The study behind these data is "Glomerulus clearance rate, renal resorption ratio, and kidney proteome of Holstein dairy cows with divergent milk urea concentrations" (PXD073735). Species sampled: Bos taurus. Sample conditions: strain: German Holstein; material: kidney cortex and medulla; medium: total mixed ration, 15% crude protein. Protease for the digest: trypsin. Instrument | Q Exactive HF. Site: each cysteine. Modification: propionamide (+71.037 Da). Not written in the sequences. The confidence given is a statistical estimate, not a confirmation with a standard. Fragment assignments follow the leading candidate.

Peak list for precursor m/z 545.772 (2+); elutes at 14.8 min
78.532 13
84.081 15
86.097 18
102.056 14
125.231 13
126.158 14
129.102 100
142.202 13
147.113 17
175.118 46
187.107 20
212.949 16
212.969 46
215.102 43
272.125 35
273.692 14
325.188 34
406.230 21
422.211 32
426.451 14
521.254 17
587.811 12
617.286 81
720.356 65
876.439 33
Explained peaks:
147.113: y1
406.230: y4
521.254: y5
720.356: y7
876.439: y9
215.102: b2
272.125: b3
129.102: y1-H2O
187.107: a2
84.081: Imm-K-NH3
Rank 1: VDGVAQDGTTK
Confidence: 99%
Other contenders: none close
Elemental formula: C44H75N13O19; Matched intensity: 49%; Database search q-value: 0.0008; Source protein: Transmembrane protein 181 (TMEM181, A0AAA9TD35); Taxon: Bos taurus; Neutral mass: 1089.529 Da